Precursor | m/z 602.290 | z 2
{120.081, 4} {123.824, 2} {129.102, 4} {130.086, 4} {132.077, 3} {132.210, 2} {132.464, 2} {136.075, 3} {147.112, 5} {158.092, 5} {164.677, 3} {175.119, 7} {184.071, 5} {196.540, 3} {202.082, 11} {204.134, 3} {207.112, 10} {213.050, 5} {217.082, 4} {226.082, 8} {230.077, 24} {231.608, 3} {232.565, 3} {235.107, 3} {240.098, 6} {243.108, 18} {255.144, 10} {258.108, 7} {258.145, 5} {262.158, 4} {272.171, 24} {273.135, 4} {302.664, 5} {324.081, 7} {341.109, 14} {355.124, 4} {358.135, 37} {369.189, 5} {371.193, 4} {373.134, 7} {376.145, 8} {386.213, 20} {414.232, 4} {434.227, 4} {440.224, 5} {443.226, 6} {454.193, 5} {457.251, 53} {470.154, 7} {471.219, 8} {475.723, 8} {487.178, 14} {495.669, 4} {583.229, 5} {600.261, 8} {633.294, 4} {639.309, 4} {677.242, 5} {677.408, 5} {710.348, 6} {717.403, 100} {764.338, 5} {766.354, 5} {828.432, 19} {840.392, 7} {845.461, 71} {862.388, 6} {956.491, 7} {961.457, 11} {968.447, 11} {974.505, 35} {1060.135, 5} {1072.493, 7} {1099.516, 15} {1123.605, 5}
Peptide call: NDEQLFANPR
How sure: 0.99
Modifications: none | Theoretical neutral mass: 1202.5680 Da | Backbone bonds with an ion: 8 of 9
Fragment assignments: 120.081 -> Imm-F, 158.092 -> y1-NH3, 175.119 -> y1, 202.082 -> a2, 213.050 -> b2-NH3, 230.077 -> b2, 240.098 -> int(EQ-H2O), 255.144 -> y2-NH3, 258.108 -> int(EQ), 272.171 -> y2, 302.664 -> y5^2, 341.109 -> b3-H2O, 355.124 -> int(DEQ-H2O), 369.189 -> y3-NH3, 371.193 -> int(EQL), 373.134 -> int(DEQ), 386.213 -> y3, 440.224 -> y4-NH3, 457.251 -> y4, 470.154 -> b4-NH3, 487.178 -> b4, 600.261 -> b5, 717.403 -> y6, 828.432 -> y7-NH3, 845.461 -> y7, 956.491 -> y8-H2O, 974.505 -> y8

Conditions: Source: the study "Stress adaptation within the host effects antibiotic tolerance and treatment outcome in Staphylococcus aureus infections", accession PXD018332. The origin of the sample is Staphylococcus aureus. Recorded for this sample: extract: insoluble protein fraction, trypsin digest. Peptides were generated by digestion with trypsin. Acquisition was done on Q Exactive.